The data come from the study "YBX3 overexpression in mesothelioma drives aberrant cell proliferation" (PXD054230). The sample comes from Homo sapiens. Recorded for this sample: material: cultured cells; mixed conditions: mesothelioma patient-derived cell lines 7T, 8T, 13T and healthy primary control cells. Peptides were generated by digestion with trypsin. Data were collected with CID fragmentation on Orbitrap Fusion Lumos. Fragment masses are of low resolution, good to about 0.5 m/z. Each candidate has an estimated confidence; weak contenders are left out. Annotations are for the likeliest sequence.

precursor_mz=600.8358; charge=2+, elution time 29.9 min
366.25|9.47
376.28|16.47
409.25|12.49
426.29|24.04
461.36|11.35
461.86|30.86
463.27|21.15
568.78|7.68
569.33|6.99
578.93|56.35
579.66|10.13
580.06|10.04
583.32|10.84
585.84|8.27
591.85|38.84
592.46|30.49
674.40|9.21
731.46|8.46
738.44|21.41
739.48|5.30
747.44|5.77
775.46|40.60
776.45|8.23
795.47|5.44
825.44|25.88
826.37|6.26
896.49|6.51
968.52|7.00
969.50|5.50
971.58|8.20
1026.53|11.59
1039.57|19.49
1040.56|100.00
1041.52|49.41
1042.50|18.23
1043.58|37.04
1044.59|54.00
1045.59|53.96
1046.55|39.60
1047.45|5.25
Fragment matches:
* 426.29 = y4
* 738.44 = y7 +PNT
* 825.44 = y8 +S
* 376.28 = b1 +[TMTpro]-A
* 463.27 = b2 +S
* 674.40 = b4 +PN
* 775.46 = b5 +T
* 1026.53 = b8 +PPG
* 409.25 = y4-NH3
* 747.44 = a5
* 591.85 = parent-H2O^2
* 739.48 = y7 M+1
* 776.45 = b5 M+1
* 826.37 = y8 M+1
Candidates, best first: {"[TMTpro]-ASPNTPPGR": 0.99}
Modifications: a TMTpro tag on the N-terminus
Chemical formula: C45[13C]7H86N14[15N]2O16
Calculated monoisotopic mass: 1199.6583 Da
Precursor error: -1.1 ppm
Intensity explained: 29%
Backbone bonds with an ion: 5 of 8
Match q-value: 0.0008
Protein match: Stalled ribosome sensor GCN1 (GCN1, Q92616)
Protein's organism: Homo sapiens
Order not shown by the fragments: P3-N4, P6-G8